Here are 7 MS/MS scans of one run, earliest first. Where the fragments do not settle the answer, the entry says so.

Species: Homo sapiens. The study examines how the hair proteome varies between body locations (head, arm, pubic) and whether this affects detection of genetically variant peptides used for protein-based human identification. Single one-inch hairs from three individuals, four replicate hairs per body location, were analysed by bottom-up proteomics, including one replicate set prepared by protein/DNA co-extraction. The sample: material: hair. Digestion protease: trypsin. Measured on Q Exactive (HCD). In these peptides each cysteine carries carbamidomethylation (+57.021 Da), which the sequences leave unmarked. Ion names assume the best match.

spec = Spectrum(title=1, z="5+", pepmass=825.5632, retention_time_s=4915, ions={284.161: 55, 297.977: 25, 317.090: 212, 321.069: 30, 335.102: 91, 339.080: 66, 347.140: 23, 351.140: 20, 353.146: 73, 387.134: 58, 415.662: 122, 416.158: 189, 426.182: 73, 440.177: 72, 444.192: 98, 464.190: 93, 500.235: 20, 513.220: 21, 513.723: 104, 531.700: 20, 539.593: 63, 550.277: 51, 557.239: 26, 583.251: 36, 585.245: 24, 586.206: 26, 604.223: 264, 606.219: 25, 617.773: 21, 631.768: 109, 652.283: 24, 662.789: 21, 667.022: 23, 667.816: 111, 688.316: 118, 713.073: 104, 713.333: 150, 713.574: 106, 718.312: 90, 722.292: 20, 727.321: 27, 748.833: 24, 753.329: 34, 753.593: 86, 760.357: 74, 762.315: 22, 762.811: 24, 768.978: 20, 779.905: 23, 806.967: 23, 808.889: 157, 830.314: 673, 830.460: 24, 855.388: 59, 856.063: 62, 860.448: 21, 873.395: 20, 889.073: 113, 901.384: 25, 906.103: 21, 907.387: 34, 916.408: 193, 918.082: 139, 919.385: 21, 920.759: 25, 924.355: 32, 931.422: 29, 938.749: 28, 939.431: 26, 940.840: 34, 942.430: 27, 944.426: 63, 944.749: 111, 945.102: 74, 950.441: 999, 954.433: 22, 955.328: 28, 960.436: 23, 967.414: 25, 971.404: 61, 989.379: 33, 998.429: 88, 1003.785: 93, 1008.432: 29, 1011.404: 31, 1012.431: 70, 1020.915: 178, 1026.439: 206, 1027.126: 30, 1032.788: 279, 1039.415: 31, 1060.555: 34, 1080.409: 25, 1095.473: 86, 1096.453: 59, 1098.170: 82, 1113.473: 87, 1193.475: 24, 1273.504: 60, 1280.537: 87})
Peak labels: y26(3+) (950.441) | b7 (830.314) | y28(3+) (1032.788) | b5 (604.223) | SCS-H2O internal (317.090) | b9 (1026.439) | b18-H2O(2+) (1020.915) | y15(2+) (808.889) | y25(3+) (918.082) | y24(3+) (889.073) | b4 (444.192) | y27(3+) (1003.785) | SCS internal (335.102) | b10 (1113.473) | b10-H2O (1095.473) | y30(3+) (1098.170) | y14(2+) (760.357) | b4-H2O (426.182) | y15(3+) (539.593) | b11 (1273.504) | y23(3+) (855.388) | CPE internal (387.134) | PSV internal (284.161) | b9-H2O (1008.432) | b5-H2O (586.206) | y18-NH3(2+) (967.414) | SVC internal (347.140)
Likeliest peptide: CPSVCPEPVSCPSTSCRPLSCSPGSSASAICRPTCPR as its M+2 isotope (85%)
Mods: only the fixed ones; Backbone bonds with an ion: 11 of 36

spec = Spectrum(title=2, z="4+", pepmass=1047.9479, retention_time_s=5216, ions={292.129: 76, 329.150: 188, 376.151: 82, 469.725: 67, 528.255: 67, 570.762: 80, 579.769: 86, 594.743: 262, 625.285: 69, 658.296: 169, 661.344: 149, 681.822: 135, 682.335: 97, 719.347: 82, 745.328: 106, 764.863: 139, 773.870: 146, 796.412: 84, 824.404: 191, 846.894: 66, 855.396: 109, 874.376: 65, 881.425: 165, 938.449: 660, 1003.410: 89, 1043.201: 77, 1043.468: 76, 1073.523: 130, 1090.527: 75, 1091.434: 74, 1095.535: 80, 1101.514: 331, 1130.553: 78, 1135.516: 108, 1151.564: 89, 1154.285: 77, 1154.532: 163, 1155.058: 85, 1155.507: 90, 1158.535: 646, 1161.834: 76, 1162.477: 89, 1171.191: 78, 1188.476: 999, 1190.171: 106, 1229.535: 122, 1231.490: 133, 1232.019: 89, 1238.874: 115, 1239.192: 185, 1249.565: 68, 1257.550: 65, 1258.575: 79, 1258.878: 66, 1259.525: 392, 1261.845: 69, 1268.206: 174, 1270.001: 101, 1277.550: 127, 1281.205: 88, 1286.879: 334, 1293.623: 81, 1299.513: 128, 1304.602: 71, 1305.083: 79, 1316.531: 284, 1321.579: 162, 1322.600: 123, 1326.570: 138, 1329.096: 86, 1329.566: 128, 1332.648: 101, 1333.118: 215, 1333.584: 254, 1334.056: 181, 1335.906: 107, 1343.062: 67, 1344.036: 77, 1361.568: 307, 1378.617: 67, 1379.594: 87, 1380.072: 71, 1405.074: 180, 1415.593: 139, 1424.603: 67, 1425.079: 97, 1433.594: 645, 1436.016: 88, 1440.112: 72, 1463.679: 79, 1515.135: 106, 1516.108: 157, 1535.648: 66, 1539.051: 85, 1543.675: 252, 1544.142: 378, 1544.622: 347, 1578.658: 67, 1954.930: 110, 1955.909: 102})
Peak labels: b10 (938.449) | b12 (1158.535) | y26(2+) (1433.594) | y22(2+) (1259.525) | b37(3+) (1286.879) | b11 (1101.514) | y24(2+) (1361.568) | b8 (824.404) | y2 (329.150) | y25(2+) (1405.074) | b9 (881.425) | b13 (1321.579) | b7 (661.344) | a11 (1073.523) | b35(3+) (1238.874) | b38(3+) (1335.906) | y27(2+) (1515.135) | y26-NH3(2+) (1425.079) | b12(2+) (579.769) | a8 (796.412) | b12-H2O(2+) (570.762) | p-NH3(4+) (1043.201) | SGF internal (292.129) | y26-H2O(2+) (1424.603) | b14 (1378.617) | b10(2+) (469.725) | b29(2+) (1535.648)
Likeliest peptide: RLGYGGGYGGYGYGSGFGGYGYRSCRPSCYGGYGFSGFY as its M+2 isotope (90%)
Mods: only the fixed ones; Backbone bonds with an ion: 14 of 38

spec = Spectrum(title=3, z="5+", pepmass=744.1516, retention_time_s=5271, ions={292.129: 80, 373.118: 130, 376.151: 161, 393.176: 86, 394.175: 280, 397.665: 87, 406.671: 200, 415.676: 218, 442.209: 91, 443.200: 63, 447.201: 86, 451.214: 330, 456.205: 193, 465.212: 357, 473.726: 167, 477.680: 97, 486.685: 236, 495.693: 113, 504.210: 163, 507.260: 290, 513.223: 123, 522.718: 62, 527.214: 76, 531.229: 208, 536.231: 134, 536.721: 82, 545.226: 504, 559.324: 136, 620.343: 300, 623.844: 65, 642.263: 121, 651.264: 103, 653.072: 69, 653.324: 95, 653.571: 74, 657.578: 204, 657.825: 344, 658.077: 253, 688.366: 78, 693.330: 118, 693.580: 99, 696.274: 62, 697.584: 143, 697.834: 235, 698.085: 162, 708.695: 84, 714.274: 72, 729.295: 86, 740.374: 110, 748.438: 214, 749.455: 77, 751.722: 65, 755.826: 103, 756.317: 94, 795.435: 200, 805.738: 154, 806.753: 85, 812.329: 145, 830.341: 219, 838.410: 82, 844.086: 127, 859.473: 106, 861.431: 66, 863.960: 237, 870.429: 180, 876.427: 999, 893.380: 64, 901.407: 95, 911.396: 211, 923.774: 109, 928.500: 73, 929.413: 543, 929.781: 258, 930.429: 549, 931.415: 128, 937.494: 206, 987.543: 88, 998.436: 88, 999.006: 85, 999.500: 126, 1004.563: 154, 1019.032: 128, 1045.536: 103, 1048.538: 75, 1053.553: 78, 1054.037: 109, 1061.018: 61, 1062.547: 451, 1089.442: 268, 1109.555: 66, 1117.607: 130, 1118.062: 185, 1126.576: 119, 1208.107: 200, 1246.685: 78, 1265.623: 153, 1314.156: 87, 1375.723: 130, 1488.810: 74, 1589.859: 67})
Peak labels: y21(3+) (876.427) | b8 (929.413) | b9(2+) (545.226) | y17(2+) (1062.547) | b8(2+) (465.212) | y5 (620.343) | y4 (507.260) | y3 (394.175) | b9 (1089.442) | y22(3+) (929.781) | y14(2+) (863.960) | b7 (830.341) | b7(2+) (415.676) | y6 (748.438) | b8-H2O (911.396) | y15(2+) (937.494) | b7-H2O(2+) (406.671) | y19(2+) (1208.107) | y13(2+) (795.435) | b8-H2O(2+) (456.205) | y18-NH3(2+) (1118.062) | PDYQ internal (504.210) | PDY internal (376.151) | y19(3+) (805.738) | y8 (1004.563) | y20(2+) (1265.623) | b7-H2O (812.329) | y9(2+) (559.324) | CPD internal (373.118) | y11 (1375.723) | y16(2+) (1019.032) | y20(3+) (844.086) | b4 (513.223) | b5 (642.263) | y18(2+) (1126.576) | y17-NH3(2+) (1054.037) | y7-NH3 (859.473) | b11(2+) (651.264) | y8-NH3 (987.543) | y21(2+) (1314.156) | b6 (729.295) | y17(3+) (708.695) | b9-NH3(2+) (536.721) | YQ internal (292.129) | y11(2+) (688.366) | y10 (1246.685) | y12 (1488.810) | y15-H2O(2+) (928.500) | y13 (1589.859) | y10(2+) (623.844)
Likeliest peptide: SKCHESTVCPDYQSYFHTIEELQQKILCSK as its M+1 isotope (99%)
Mods: only the fixed ones; Backbone bonds with an ion: 23 of 29

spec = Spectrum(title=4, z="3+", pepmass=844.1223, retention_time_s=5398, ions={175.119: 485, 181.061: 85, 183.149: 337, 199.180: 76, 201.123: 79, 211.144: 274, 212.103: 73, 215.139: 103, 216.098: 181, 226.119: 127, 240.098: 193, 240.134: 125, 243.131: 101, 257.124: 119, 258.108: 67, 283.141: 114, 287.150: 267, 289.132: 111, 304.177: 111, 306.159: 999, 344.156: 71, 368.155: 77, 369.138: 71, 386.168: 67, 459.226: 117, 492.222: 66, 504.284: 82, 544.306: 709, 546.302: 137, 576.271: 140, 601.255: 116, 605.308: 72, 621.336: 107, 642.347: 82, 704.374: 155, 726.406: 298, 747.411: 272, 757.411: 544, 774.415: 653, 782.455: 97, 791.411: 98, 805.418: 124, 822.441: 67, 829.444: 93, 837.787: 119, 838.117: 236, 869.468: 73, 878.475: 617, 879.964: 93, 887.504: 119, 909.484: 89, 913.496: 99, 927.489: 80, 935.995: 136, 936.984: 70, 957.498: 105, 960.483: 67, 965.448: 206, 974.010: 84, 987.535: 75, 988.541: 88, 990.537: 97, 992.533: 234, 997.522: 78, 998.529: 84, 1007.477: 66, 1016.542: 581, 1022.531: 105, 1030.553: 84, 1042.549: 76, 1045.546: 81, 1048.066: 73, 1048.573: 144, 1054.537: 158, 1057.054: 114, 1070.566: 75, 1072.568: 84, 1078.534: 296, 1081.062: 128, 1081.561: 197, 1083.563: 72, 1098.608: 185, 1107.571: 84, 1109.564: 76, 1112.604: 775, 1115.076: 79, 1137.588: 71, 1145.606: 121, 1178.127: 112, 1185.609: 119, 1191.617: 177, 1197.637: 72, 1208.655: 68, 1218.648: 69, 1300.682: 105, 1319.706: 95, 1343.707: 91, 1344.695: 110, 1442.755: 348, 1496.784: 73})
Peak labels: y2 (306.159) | b19(2+) (1112.604) | y9(2+) (544.306) | b6 (774.415) | y15(2+) (878.475) | b8 (1016.542) | y13(2+) (757.411) | y1 (175.119) | b12 (1442.755) | b2-NH3 (287.150) | p-NH3(3+) (838.117) | y17(2+) (992.533) | y6 (704.374) | b4 (546.302) | y16(2+) (935.995) | p-H2O(3+) (837.787) | b7 (887.504) | y10-NH3 (1185.609) | y18(2+) (1057.054) | b20(2+) (1178.127) | b2 (304.177) | y2-NH3 (289.132) | y8-NH3 (957.498) | TI internal (215.139) | b15(2+) (913.496) | a8 (988.541) | b8-H2O (998.529) | y15-H2O(2+) (869.468) | y13-NH3 (1496.784) | y5 (605.308) | y4 (492.222)
Likeliest peptide: FRIELDIEPTIDLNRVLGEMR as its M+1 isotope (99%)
Mods: none; Backbone bonds with an ion: 13 of 20

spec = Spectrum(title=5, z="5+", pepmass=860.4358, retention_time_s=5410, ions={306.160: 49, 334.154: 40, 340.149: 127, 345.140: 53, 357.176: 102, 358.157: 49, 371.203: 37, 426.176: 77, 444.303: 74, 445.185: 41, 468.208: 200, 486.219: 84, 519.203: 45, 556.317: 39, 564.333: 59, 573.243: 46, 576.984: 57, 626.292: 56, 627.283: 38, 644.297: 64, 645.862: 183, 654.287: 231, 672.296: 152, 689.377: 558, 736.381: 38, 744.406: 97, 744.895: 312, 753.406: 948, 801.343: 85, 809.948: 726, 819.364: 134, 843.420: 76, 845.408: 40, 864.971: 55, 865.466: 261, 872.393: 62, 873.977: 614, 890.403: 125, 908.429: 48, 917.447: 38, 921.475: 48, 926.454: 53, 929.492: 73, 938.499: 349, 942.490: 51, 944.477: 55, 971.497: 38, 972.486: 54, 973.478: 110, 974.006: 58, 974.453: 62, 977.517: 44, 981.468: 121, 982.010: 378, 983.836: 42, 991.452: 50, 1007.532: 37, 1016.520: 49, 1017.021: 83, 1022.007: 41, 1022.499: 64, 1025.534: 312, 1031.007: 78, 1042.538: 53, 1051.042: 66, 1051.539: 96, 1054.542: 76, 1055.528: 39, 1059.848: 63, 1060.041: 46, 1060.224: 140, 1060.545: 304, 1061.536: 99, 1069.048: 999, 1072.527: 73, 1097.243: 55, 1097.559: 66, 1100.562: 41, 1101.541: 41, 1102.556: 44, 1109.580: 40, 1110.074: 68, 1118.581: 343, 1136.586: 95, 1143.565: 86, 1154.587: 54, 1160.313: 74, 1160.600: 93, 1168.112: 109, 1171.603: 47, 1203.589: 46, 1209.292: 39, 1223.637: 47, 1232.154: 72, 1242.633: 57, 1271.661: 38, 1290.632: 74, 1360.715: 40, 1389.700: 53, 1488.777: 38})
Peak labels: y18(2+) (1069.048) | y12(2+) (753.406) | y13(2+) (809.948) | y14(2+) (873.977) | y11(2+) (689.377) | y16(2+) (982.010) | y15(2+) (938.499) | y19(2+) (1118.581) | y17(2+) (1025.534) | y12-NH3(2+) (744.895) | y18-NH3(2+) (1060.545) | y14-NH3(2+) (865.466) | b5-H2O (654.287) | b4-H2O (468.208) | y10(2+) (645.862) | b5 (672.296) | b6 (819.364) | b3-H2O (340.149) | b7 (890.403) | b16(2+) (981.468) | y20(2+) (1168.112) | VEQ internal (357.176) | y12-H2O(2+) (744.406) | b4 (486.219) | y17-NH3(2+) (1017.021) | b17(2+) (1031.007) | y3 (444.303) | y15-H2O(2+) (929.492) | y21(2+) (1232.154) | y19-NH3(2+) (1110.074) | b17-NH3(2+) (1022.499) | b7-H2O (872.393) | y9(2+) (564.333) | y14-H2O(2+) (864.971) | SEQ internal (345.140) | y35(3+) (1389.700) | b8 (991.452) | b3 (358.157) | WF-CO internal (306.160) | y17-H2O(2+) (1016.520) | b15-H2O(2+) (908.429) | y21-NH3(2+) (1223.637) | y18-H2O(2+) (1060.041) | y28(3+) (1102.556) | y11-NH3 (1360.715) | WF internal (334.154) | y19-H2O(2+) (1109.580) | y4-NH3 (556.317) | y12-NH3 (1488.777) | b15(2+) (917.447) | NKQ internal (371.203)
Likeliest peptide: EVEQWFATQTEELNKQVVSSSEQLQSYQAEIIELRR as its M+2 isotope (98%)
Mods: none; Backbone bonds with an ion: 21 of 35

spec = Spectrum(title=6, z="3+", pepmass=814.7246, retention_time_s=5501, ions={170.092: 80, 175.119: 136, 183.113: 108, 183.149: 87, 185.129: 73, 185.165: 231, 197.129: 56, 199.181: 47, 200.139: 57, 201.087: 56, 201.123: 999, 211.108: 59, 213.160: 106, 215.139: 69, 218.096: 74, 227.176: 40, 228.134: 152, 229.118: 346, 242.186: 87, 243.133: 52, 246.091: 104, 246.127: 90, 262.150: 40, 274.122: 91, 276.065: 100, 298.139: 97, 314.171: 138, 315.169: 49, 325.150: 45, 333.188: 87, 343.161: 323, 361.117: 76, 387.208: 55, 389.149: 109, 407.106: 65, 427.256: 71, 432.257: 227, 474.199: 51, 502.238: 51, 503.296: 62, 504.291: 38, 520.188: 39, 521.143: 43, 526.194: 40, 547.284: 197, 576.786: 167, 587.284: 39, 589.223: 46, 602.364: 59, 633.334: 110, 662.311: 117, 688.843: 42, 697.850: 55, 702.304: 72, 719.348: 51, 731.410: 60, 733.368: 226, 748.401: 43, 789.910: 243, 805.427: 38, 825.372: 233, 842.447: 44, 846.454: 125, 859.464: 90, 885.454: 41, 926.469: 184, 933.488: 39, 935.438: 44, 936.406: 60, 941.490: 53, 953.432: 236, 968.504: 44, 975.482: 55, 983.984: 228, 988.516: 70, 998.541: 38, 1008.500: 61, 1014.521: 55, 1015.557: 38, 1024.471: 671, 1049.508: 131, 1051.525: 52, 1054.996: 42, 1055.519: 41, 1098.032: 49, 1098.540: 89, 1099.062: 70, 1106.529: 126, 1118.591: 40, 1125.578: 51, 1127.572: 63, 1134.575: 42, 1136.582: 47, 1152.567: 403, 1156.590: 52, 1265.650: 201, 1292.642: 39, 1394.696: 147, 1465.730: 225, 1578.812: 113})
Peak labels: a2 (201.123) | y9 (1024.471) | y10 (1152.567) | b2 (229.118) | b3 (343.161) | y14(2+) (789.910) | y8 (953.432) | y7 (825.372) | y17(2+) (983.984) | y4 (432.257) | y13(2+) (733.368) | y13 (1465.730) | y11 (1265.650) | y5 (547.284) | y16(2+) (926.469) | y10(2+) (576.786) | LN internal (228.134) | y12 (1394.696) | IAE internal (314.171) | y1 (175.119) | y18(2+) (1049.508) | y19(2+) (1106.529) | y15(2+) (846.454) | y6 (662.311) | y14 (1578.812) | y11(2+) (633.334) | DCI internal (389.149) | NM internal (246.091) | DC internal (276.065) | CI internal (274.122) | CI-CO internal (246.127) | y3 (333.188) | IK internal (242.186) | NMD internal (361.117) | NM-CO internal (218.096) | IA internal (185.129) | IIAE internal (427.256) | EI-CO internal (215.139) | MDC internal (407.106) | y8-NH3 (936.406) | b2-H2O (211.108) | KA internal (200.139) | AE internal (201.087) | CII internal (387.208) | y12(2+) (697.850) | EI internal (243.133) | b4 (474.199) | a3 (315.169) | II-CO internal (199.181) | b5 (589.223) | b3-H2O (325.150) | y12-H2O(2+) (688.843) | II internal (227.176) | y2 (262.150) | MDCI internal (520.188)
Likeliest peptide: DLNMDCIIAEIKAQYDDVASR as its M+2 isotope (99%)
Mods: only the fixed ones; Backbone bonds with an ion: 19 of 20

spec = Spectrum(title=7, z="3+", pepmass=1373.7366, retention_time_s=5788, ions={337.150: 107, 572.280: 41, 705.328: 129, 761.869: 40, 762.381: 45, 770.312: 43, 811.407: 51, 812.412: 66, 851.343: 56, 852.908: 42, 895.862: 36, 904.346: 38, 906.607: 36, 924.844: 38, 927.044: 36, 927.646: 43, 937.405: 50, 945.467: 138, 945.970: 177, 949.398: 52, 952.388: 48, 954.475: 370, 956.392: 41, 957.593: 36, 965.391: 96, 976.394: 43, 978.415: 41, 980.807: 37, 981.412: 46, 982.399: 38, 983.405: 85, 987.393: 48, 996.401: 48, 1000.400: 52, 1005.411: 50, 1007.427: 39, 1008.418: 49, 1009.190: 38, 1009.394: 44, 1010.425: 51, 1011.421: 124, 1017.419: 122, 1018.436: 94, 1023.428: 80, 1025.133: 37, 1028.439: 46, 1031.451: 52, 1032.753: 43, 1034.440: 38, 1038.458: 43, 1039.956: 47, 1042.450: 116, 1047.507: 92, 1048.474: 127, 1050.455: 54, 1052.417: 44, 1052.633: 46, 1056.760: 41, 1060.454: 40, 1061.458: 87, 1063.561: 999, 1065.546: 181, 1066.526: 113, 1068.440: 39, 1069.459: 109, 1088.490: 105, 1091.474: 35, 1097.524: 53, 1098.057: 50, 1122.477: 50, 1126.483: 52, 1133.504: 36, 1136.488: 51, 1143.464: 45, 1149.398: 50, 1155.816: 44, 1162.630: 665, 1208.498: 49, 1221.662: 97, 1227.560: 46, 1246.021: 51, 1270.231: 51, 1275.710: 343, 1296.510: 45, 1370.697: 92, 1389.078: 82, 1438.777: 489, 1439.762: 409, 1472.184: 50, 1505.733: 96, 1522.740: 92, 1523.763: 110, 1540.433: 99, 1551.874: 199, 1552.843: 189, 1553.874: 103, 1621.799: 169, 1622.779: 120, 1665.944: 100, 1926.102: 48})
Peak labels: y8 (1063.561) | y9 (1162.630) | y11 (1438.777) | y10 (1275.710) | y12 (1551.874) | b14 (1621.799) | b9-NH3 (1048.474) | b3-NH3 (337.150) | y28-NH3(2+) (1665.944) | b13 (1522.740) | b8-NH3 (949.398) | b10-NH3 (1208.498) | b6 (770.312)
Likeliest peptide: QPQWDDPVVCIALVTNAWVFLLLYIVPELCILYR as its M+2 isotope (60%)